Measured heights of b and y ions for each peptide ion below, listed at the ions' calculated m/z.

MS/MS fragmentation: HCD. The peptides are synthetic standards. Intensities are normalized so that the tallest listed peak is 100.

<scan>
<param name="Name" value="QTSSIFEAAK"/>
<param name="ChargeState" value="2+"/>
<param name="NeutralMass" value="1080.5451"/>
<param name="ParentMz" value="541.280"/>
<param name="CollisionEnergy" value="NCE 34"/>
<ions>
  <peak mz="147.113" intensity="48" ion="y(1)"/>
  <peak mz="218.150" intensity="33" ion="y(2)"/>
  <peak mz="230.114" intensity="9" ion="b(2)"/>
  <peak mz="289.187" intensity="50" ion="y(3)"/>
  <peak mz="418.230" intensity="28" ion="y(4)"/>
  <peak mz="477.251" intensity="13" ion="y(9)^2+"/>
  <peak mz="517.262" intensity="13" ion="b(5)"/>
  <peak mz="565.298" intensity="100" ion="y(5)"/>
  <peak mz="678.382" intensity="35" ion="y(6)"/>
  <peak mz="765.414" intensity="27" ion="y(7)"/>
  <peak mz="852.446" intensity="53" ion="y(8)"/>
  <peak mz="953.494" intensity="9" ion="y(9)"/>
</ions>
</scan>

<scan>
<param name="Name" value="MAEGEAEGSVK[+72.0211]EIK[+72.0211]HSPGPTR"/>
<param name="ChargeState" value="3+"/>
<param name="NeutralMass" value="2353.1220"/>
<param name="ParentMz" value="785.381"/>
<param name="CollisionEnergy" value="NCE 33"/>
<ions>
  <peak mz="175.119" intensity="27" ion="y(1)"/>
  <peak mz="203.085" intensity="76" ion="b(2)"/>
  <peak mz="332.127" intensity="27" ion="b(3)"/>
  <peak mz="373.219" intensity="6" ion="y(3)"/>
  <peak mz="389.149" intensity="13" ion="b(4)"/>
  <peak mz="430.241" intensity="13" ion="y(4)"/>
  <peak mz="518.192" intensity="7" ion="b(5)"/>
  <peak mz="527.294" intensity="89" ion="y(5)"/>
  <peak mz="597.317" intensity="13" ion="y(10)^2+"/>
  <peak mz="614.326" intensity="86" ion="y(6)"/>
  <peak mz="697.375" intensity="42" ion="y(11)^2+"/>
  <peak mz="746.910" intensity="28" ion="y(12)^2+"/>
  <peak mz="751.385" intensity="73" ion="y(7)"/>
  <peak mz="790.426" intensity="28" ion="y(13)^2+"/>
  <peak mz="818.936" intensity="100" ion="y(14)^2+"/>
  <peak mz="883.458" intensity="51" ion="y(15)^2+"/>
  <peak mz="918.976" intensity="85" ion="y(16)^2+"/>
  <peak mz="951.501" intensity="65" ion="y(8)"/>
  <peak mz="983.497" intensity="10" ion="y(17)^2+"/>
  <peak mz="1012.008" intensity="51" ion="y(18)^2+"/>
  <peak mz="1064.585" intensity="34" ion="y(9)"/>
  <peak mz="1076.529" intensity="46" ion="y(19)^2+"/>
  <peak mz="1112.048" intensity="25" ion="y(20)^2+"/>
  <peak mz="1161.509" intensity="13" ion="b(11)"/>
  <peak mz="1193.627" intensity="42" ion="y(10)"/>
  <peak mz="1393.743" intensity="47" ion="y(11)"/>
  <peak mz="1492.812" intensity="10" ion="y(12)"/>
  <peak mz="1579.844" intensity="8" ion="y(13)"/>
  <peak mz="1636.865" intensity="10" ion="y(14)"/>
</ions>
</scan>

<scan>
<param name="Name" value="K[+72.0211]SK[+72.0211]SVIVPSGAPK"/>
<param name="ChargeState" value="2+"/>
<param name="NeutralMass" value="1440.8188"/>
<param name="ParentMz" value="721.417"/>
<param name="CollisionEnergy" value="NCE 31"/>
<ions>
  <peak mz="147.113" intensity="100" ion="y(1)"/>
  <peak mz="244.166" intensity="38" ion="y(2)"/>
  <peak mz="288.155" intensity="44" ion="b(2)"/>
  <peak mz="328.192" intensity="2" ion="y(7)^2+"/>
  <peak mz="372.224" intensity="2" ion="y(4)"/>
  <peak mz="434.269" intensity="1" ion="y(9)^2+"/>
  <peak mz="488.271" intensity="23" ion="b(3)"/>
  <peak mz="556.309" intensity="71" ion="y(6)"/>
  <peak mz="564.319" intensity="2" ion="b(10)^2+"/>
  <peak mz="575.304" intensity="16" ion="b(4)"/>
  <peak mz="577.843" intensity="2" ion="y(11)^2+"/>
  <peak mz="655.377" intensity="23" ion="y(7)"/>
  <peak mz="674.372" intensity="5" ion="b(5)"/>
  <peak mz="768.461" intensity="21" ion="y(8)"/>
  <peak mz="867.530" intensity="9" ion="y(9)"/>
  <peak mz="886.524" intensity="5" ion="b(7)"/>
  <peak mz="954.562" intensity="23" ion="y(10)"/>
  <peak mz="1154.678" intensity="1" ion="y(11)"/>
</ions>
</scan>

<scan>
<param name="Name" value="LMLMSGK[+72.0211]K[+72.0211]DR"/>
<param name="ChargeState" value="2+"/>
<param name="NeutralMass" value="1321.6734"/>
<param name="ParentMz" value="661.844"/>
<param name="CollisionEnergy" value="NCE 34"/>
<ions>
  <peak mz="175.119" intensity="100" ion="y(1)"/>
  <peak mz="245.132" intensity="44" ion="b(2)"/>
  <peak mz="290.146" intensity="3" ion="y(2)"/>
  <peak mz="358.216" intensity="12" ion="b(3)"/>
  <peak mz="417.217" intensity="4" ion="b(7)^2+"/>
  <peak mz="490.262" intensity="5" ion="y(3)"/>
  <peak mz="747.400" intensity="20" ion="y(5)"/>
  <peak mz="834.432" intensity="56" ion="y(6)"/>
  <peak mz="965.472" intensity="44" ion="y(7)"/>
  <peak mz="1078.556" intensity="42" ion="y(8)"/>
  <peak mz="1209.597" intensity="5" ion="y(9)"/>
</ions>
</scan>

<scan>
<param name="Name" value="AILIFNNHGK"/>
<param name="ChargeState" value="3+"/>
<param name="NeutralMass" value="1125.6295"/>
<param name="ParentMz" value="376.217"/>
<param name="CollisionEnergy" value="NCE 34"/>
<ions>
  <peak mz="147.113" intensity="22" ion="y(1)"/>
  <peak mz="185.128" intensity="42" ion="b(2)"/>
  <peak mz="204.134" intensity="25" ion="y(2)"/>
  <peak mz="298.213" intensity="4" ion="b(3)"/>
  <peak mz="341.193" intensity="64" ion="y(3)"/>
  <peak mz="358.677" intensity="8" ion="y(6)^2+"/>
  <peak mz="455.236" intensity="18" ion="y(4)"/>
  <peak mz="569.279" intensity="40" ion="y(5)"/>
  <peak mz="716.347" intensity="100" ion="y(6)"/>
  <peak mz="829.432" intensity="14" ion="y(7)"/>
</ions>
</scan>

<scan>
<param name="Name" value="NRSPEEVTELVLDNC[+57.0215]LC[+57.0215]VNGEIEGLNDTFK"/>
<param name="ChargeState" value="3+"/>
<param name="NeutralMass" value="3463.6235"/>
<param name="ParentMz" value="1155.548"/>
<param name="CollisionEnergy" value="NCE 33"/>
<ions>
  <peak mz="147.113" intensity="21" ion="y(1)"/>
  <peak mz="395.229" intensity="30" ion="y(3)"/>
  <peak mz="510.256" intensity="23" ion="y(4)"/>
  <peak mz="521.744" intensity="21" ion="b(9)^2+"/>
  <peak mz="584.279" intensity="21" ion="b(5)"/>
  <peak mz="624.299" intensity="39" ion="y(5)"/>
  <peak mz="713.321" intensity="56" ion="b(6)"/>
  <peak mz="794.404" intensity="42" ion="y(7)"/>
  <peak mz="812.390" intensity="37" ion="b(7)"/>
  <peak mz="1036.531" intensity="29" ion="y(9)"/>
  <peak mz="1042.480" intensity="100" ion="b(9)"/>
  <peak mz="1155.564" intensity="50" ion="b(10)"/>
  <peak mz="1165.573" intensity="35" ion="y(10)"/>
  <peak mz="1222.595" intensity="50" ion="y(11)"/>
  <peak mz="1254.632" intensity="78" ion="b(11)"/>
  <peak mz="1367.717" intensity="30" ion="b(12)"/>
  <peak mz="1482.743" intensity="39" ion="b(13)"/>
</ions>
</scan>

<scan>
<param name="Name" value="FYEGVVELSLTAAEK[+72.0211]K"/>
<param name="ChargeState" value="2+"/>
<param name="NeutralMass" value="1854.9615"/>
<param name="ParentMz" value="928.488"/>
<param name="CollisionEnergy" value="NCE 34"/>
<ions>
  <peak mz="147.113" intensity="100" ion="y(1)"/>
  <peak mz="311.139" intensity="64" ion="b(2)"/>
  <peak mz="347.229" intensity="74" ion="y(2)"/>
  <peak mz="476.271" intensity="30" ion="y(3)"/>
  <peak mz="497.203" intensity="21" ion="b(4)"/>
  <peak mz="547.309" intensity="21" ion="y(4)"/>
  <peak mz="596.271" intensity="21" ion="b(5)"/>
  <peak mz="618.346" intensity="28" ion="y(5)"/>
  <peak mz="719.393" intensity="47" ion="y(6)"/>
  <peak mz="919.509" intensity="52" ion="y(8)"/>
  <peak mz="1032.594" intensity="45" ion="y(9)"/>
  <peak mz="1161.636" intensity="59" ion="y(10)"/>
  <peak mz="1260.705" intensity="84" ion="y(11)"/>
  <peak mz="1416.794" intensity="27" ion="y(13)"/>
  <peak mz="1545.837" intensity="17" ion="y(14)"/>
</ions>
</scan>

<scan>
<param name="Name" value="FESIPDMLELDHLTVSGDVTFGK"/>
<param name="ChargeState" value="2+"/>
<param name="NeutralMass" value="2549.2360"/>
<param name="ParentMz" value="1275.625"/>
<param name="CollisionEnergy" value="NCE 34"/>
<ions>
  <peak mz="147.113" intensity="6" ion="y(1)"/>
  <peak mz="204.134" intensity="20" ion="y(2)"/>
  <peak mz="277.118" intensity="47" ion="b(2)"/>
  <peak mz="351.203" intensity="29" ion="y(3)"/>
  <peak mz="364.150" intensity="47" ion="b(3)"/>
  <peak mz="452.250" intensity="15" ion="y(4)"/>
  <peak mz="810.399" intensity="9" ion="y(8)"/>
  <peak mz="1062.481" intensity="10" ion="b(9)"/>
  <peak mz="1202.573" intensity="100" ion="b(22)^2+"/>
  <peak mz="1260.658" intensity="12" ion="y(12)"/>
</ions>
</scan>

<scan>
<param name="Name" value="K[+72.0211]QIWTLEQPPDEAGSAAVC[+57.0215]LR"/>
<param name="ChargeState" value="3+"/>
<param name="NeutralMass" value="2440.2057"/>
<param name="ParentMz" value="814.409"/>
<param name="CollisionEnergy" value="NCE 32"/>
<ions>
  <peak mz="175.119" intensity="100" ion="y(1)"/>
  <peak mz="288.203" intensity="15" ion="y(2)"/>
  <peak mz="329.182" intensity="74" ion="b(2)"/>
  <peak mz="388.708" intensity="9" ion="y(7)^2+"/>
  <peak mz="442.266" intensity="40" ion="b(3)"/>
  <peak mz="452.737" intensity="11" ion="y(9)^2+"/>
  <peak mz="517.258" intensity="4" ion="y(10)^2+"/>
  <peak mz="547.302" intensity="2" ion="y(4)"/>
  <peak mz="550.293" intensity="3" ion="b(8)^2+"/>
  <peak mz="618.339" intensity="2" ion="y(5)"/>
  <peak mz="623.298" intensity="2" ion="y(12)^2+"/>
  <peak mz="729.393" intensity="44" ion="b(5)"/>
  <peak mz="769.380" intensity="16" ion="b(12)^2+"/>
  <peak mz="800.375" intensity="3" ion="y(15)^2+"/>
  <peak mz="804.899" intensity="6" ion="b(13)^2+"/>
  <peak mz="833.430" intensity="24" ion="y(8)"/>
  <peak mz="842.477" intensity="22" ion="b(6)"/>
  <peak mz="971.520" intensity="10" ion="b(7)"/>
  <peak mz="997.497" intensity="3" ion="b(18)^2+"/>
  <peak mz="1057.023" intensity="1" ion="y(19)^2+"/>
  <peak mz="1077.512" intensity="4" ion="b(19)^2+"/>
  <peak mz="1134.054" intensity="2" ion="b(20)^2+"/>
  <peak mz="1148.536" intensity="2" ion="y(11)"/>
  <peak mz="1196.631" intensity="1" ion="b(9)"/>
  <peak mz="1408.711" intensity="1" ion="b(11)"/>
</ions>
</scan>

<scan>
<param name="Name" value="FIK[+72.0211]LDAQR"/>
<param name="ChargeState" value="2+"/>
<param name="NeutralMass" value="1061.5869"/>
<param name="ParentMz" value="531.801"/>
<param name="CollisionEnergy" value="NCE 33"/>
<ions>
  <peak mz="175.119" intensity="38" ion="y(1)"/>
  <peak mz="261.160" intensity="13" ion="b(2)"/>
  <peak mz="303.178" intensity="5" ion="y(2)"/>
  <peak mz="374.215" intensity="31" ion="y(3)"/>
  <peak mz="401.725" intensity="10" ion="y(6)^2+"/>
  <peak mz="458.267" intensity="4" ion="y(7)^2+"/>
  <peak mz="461.276" intensity="11" ion="b(3)"/>
  <peak mz="489.242" intensity="30" ion="y(4)"/>
  <peak mz="602.326" intensity="64" ion="y(5)"/>
  <peak mz="802.442" intensity="100" ion="y(6)"/>
  <peak mz="915.526" intensity="6" ion="y(7)"/>
</ions>
</scan>

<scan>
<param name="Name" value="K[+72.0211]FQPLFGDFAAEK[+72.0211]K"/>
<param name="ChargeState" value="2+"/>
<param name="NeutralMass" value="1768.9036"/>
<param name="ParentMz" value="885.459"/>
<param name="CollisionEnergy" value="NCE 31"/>
<ions>
  <peak mz="147.113" intensity="15" ion="y(1)"/>
  <peak mz="347.229" intensity="35" ion="y(2)"/>
  <peak mz="348.192" intensity="64" ion="b(2)"/>
  <peak mz="469.235" intensity="2" ion="y(8)^2+"/>
  <peak mz="476.250" intensity="100" ion="b(3)"/>
  <peak mz="547.309" intensity="16" ion="y(4)"/>
  <peak mz="573.303" intensity="4" ion="b(4)"/>
  <peak mz="576.790" intensity="6" ion="b(9)^2+"/>
  <peak mz="618.346" intensity="19" ion="y(5)"/>
  <peak mz="686.387" intensity="4" ion="b(5)"/>
  <peak mz="765.414" intensity="22" ion="y(6)"/>
  <peak mz="833.456" intensity="4" ion="b(6)"/>
  <peak mz="880.441" intensity="2" ion="y(7)"/>
  <peak mz="937.463" intensity="38" ion="y(8)"/>
  <peak mz="1084.531" intensity="19" ion="y(9)"/>
  <peak mz="1197.615" intensity="15" ion="y(10)"/>
  <peak mz="1294.647" intensity="47" ion="b(11)"/>
  <peak mz="1294.668" intensity="47" ion="y(11)"/>
  <peak mz="1422.726" intensity="7" ion="y(12)"/>
  <peak mz="1569.795" intensity="3" ion="y(13)"/>
</ions>
</scan>

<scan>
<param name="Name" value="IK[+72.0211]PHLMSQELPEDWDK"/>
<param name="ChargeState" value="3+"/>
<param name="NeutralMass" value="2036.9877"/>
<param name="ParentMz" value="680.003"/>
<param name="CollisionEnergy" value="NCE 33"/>
<ions>
  <peak mz="147.113" intensity="10" ion="y(1)"/>
  <peak mz="262.140" intensity="7" ion="y(2)"/>
  <peak mz="274.663" intensity="3" ion="b(4)^2+"/>
  <peak mz="314.207" intensity="21" ion="b(2)"/>
  <peak mz="331.205" intensity="7" ion="b(5)^2+"/>
  <peak mz="395.174" intensity="21" ion="y(6)^2+"/>
  <peak mz="396.725" intensity="3" ion="b(6)^2+"/>
  <peak mz="440.241" intensity="2" ion="b(7)^2+"/>
  <peak mz="448.219" intensity="16" ion="y(3)"/>
  <peak mz="451.716" intensity="2" ion="y(7)^2+"/>
  <peak mz="504.271" intensity="8" ion="b(8)^2+"/>
  <peak mz="548.319" intensity="16" ion="b(4)"/>
  <peak mz="563.246" intensity="15" ion="y(4)"/>
  <peak mz="568.792" intensity="6" ion="b(9)^2+"/>
  <peak mz="661.403" intensity="10" ion="b(5)"/>
  <peak mz="692.289" intensity="9" ion="y(5)"/>
  <peak mz="789.341" intensity="100" ion="y(6)"/>
  <peak mz="792.444" intensity="10" ion="b(6)"/>
  <peak mz="814.375" intensity="1" ion="y(13)^2+"/>
  <peak mz="862.901" intensity="3" ion="y(14)^2+"/>
  <peak mz="879.476" intensity="5" ion="b(7)"/>
  <peak mz="902.425" intensity="15" ion="y(7)"/>
  <peak mz="1007.534" intensity="8" ion="b(8)"/>
  <peak mz="1031.468" intensity="7" ion="y(8)"/>
  <peak mz="1136.577" intensity="21" ion="b(9)"/>
  <peak mz="1159.527" intensity="1" ion="y(9)"/>
  <peak mz="1246.559" intensity="6" ion="y(10)"/>
  <peak mz="1249.661" intensity="2" ion="b(10)"/>
  <peak mz="1377.599" intensity="3" ion="y(11)"/>
  <peak mz="1490.683" intensity="3" ion="y(12)"/>
</ions>
</scan>

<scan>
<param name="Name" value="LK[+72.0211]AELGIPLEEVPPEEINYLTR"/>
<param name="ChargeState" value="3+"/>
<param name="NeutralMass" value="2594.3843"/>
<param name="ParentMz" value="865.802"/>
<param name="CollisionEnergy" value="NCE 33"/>
<ions>
  <peak mz="175.119" intensity="6" ion="y(1)"/>
  <peak mz="276.167" intensity="2" ion="y(2)"/>
  <peak mz="314.207" intensity="7" ion="b(2)"/>
  <peak mz="385.245" intensity="4" ion="b(3)"/>
  <peak mz="389.251" intensity="3" ion="y(3)"/>
  <peak mz="447.768" intensity="4" ion="b(8)^2+"/>
  <peak mz="514.287" intensity="4" ion="b(4)"/>
  <peak mz="552.314" intensity="1" ion="y(4)"/>
  <peak mz="567.793" intensity="14" ion="y(9)^2+"/>
  <peak mz="616.320" intensity="68" ion="y(10)^2+"/>
  <peak mz="627.371" intensity="3" ion="b(5)"/>
  <peak mz="666.357" intensity="5" ion="y(5)"/>
  <peak mz="684.393" intensity="17" ion="b(6)"/>
  <peak mz="779.441" intensity="7" ion="y(6)"/>
  <peak mz="797.477" intensity="31" ion="b(7)"/>
  <peak mz="894.529" intensity="1" ion="b(8)"/>
  <peak mz="908.484" intensity="8" ion="y(7)"/>
  <peak mz="1007.614" intensity="1" ion="b(9)"/>
  <peak mz="1037.526" intensity="8" ion="y(8)"/>
  <peak mz="1134.579" intensity="22" ion="y(9)"/>
  <peak mz="1231.632" intensity="100" ion="y(10)"/>
  <peak mz="1265.699" intensity="1" ion="b(11)"/>
  <peak mz="1330.700" intensity="3" ion="y(11)"/>
  <peak mz="1459.743" intensity="1" ion="y(12)"/>
</ions>
</scan>

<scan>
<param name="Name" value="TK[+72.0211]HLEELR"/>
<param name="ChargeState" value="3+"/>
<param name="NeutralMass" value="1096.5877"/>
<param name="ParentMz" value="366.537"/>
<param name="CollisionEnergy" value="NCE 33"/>
<ions>
  <peak mz="175.119" intensity="88" ion="y(1)"/>
  <peak mz="220.119" intensity="5" ion="b(3)^2+"/>
  <peak mz="288.203" intensity="100" ion="y(2)"/>
  <peak mz="302.171" intensity="5" ion="b(2)"/>
  <peak mz="398.719" intensity="23" ion="y(6)^2+"/>
  <peak mz="417.246" intensity="48" ion="y(3)"/>
  <peak mz="439.230" intensity="26" ion="b(3)"/>
  <peak mz="498.777" intensity="4" ion="y(7)^2+"/>
  <peak mz="546.288" intensity="49" ion="y(4)"/>
  <peak mz="659.372" intensity="54" ion="y(5)"/>
  <peak mz="796.431" intensity="14" ion="y(6)"/>
</ions>
</scan>